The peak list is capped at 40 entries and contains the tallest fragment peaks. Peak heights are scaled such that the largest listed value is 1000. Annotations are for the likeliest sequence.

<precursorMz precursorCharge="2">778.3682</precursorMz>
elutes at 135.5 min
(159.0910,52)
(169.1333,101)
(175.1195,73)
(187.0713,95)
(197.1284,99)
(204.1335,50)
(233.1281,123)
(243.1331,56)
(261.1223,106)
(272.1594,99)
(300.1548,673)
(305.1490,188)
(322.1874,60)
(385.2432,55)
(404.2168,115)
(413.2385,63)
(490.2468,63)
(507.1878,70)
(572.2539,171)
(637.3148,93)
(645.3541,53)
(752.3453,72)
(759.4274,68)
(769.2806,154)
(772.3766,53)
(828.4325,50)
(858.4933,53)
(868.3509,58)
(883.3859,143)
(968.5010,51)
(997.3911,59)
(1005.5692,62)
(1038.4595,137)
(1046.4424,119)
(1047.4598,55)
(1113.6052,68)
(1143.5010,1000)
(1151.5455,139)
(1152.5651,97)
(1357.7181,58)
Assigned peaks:
y4: 490.2468
y5: 637.3148
y6: 752.3453
y7: 883.3859
y8: 1046.4424
y9: 1143.5010
y9(2+): 572.2539
b2: 187.0713
b3: 300.1548
b4: 413.2385
a3: 272.1594
a4: 385.2432
internal PY-28: 233.1281
internal PY: 261.1223
internal PYMD: 507.1878
internal PYMDFD: 769.2806
Putative peptide: ADLLPYMDFDVEK, secure
Molecular formula: C71H106N14O23S | Monoisotopic mass: 1554.7276 Da | Share of listed intensity explained: 63% | Backbone bonds with an ion: 8 of 12 | From protein: Hydrogenase expression/formation protein B (hypB, O66901) | Protein's organism: Aquifex aeolicus | Order taken from the database: A1-D2, D10-K13

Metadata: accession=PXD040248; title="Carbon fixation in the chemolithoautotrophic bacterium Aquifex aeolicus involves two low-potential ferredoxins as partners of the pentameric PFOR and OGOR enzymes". This sample is of Aquifex aeolicus origin. Sample conditions: strain: VF5; material: cells; medium: SME mineral medium with thiosulfate under H2/CO2; time: late exponential phase; extract: total protein extract (5% SDS), S-Trap digestion. Enzyme used for proteolysis: trypsin. Mass spectrometer Q Exactive, fragmentation HCD.